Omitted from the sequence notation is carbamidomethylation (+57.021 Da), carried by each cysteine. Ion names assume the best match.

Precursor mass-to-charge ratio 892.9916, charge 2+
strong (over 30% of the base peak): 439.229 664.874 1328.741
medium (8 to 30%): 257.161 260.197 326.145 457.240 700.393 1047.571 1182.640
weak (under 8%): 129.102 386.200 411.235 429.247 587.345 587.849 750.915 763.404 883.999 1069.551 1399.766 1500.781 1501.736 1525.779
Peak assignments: y1-H2O (129.10), y2 (260.20), b5 (386.20), a6 (429.25), b6-H2O (439.23), b6 (457.24), y12++ (664.87), y13++ (700.39), y14++ (750.92), b16++ (763.40), y9 (1047.57), y12 (1328.74), y13 (1399.77), b16 (1525.78)
First choice: GGGLTAPALTEKDKADIK (strong)
Modifications: none
Formula: C77H133N21O27
Theoretical neutral mass: 1783.9680 Da
Cleavages seen: 5 of 17
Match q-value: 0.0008
Protein: Pyruvate kinase (pykA, Q88N54)
Organism: Pseudomonas putida
Observed mass: 1783.969 Da

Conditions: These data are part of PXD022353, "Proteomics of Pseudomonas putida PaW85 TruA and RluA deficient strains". The sample was obtained from Pseudomonas putida KT2440. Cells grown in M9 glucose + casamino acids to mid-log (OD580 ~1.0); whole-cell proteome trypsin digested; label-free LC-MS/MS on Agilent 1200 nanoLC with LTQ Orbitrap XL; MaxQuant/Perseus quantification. Conditions of this sample: strain: PaW85 (KT2440 isogenic); material: whole cells; genotype: wild type; medium: M9 glucose + casamino acids; time: mid-log phase. Digestion enzyme: trypsin. MS used: LTQ Orbitrap XL.